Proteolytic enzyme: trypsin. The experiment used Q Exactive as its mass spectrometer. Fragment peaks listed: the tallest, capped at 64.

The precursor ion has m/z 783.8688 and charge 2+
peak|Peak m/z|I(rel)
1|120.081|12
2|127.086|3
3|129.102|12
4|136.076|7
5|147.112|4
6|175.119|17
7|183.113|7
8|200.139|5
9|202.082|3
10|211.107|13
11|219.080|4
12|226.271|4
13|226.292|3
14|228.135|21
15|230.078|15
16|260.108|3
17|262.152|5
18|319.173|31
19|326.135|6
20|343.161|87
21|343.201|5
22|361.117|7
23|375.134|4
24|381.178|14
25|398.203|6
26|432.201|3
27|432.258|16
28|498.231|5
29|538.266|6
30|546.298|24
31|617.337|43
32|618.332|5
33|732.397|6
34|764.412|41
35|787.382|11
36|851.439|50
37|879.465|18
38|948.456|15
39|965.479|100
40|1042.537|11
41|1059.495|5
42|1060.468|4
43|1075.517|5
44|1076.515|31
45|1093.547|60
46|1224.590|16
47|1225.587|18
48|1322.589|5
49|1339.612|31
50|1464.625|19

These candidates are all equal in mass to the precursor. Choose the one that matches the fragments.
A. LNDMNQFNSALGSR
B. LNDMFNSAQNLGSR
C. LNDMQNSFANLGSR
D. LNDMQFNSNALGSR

Chosen: C (LNDMQNSFANLGSR).

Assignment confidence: 99%
Peak labels: 120.081 -> imm F; 175.119 -> y1; 200.139 -> a2; 202.082 -> internal-NS; 211.107 -> b2-NH3; 228.135 -> b2; 230.078 -> internal-ND; 260.108 -> internal-MQ; 262.152 -> y2; 319.173 -> y3; 326.135 -> b3-NH3; 343.161 -> b3; 361.117 -> internal-NDM; 375.134 -> internal-DMQ; 432.258 -> y4; 538.266 -> y10-H2O^2; 546.298 -> y5; 617.337 -> y6; 764.412 -> y7; 851.439 -> y8; 948.456 -> y9-NH3; 965.479 -> y9; 1075.517 -> y10-H2O; 1076.515 -> y10-NH3; 1093.547 -> y10; 1224.590 -> y11; 1225.587 -> y11 isotope; 1322.589 -> y12-NH3; 1339.612 -> y12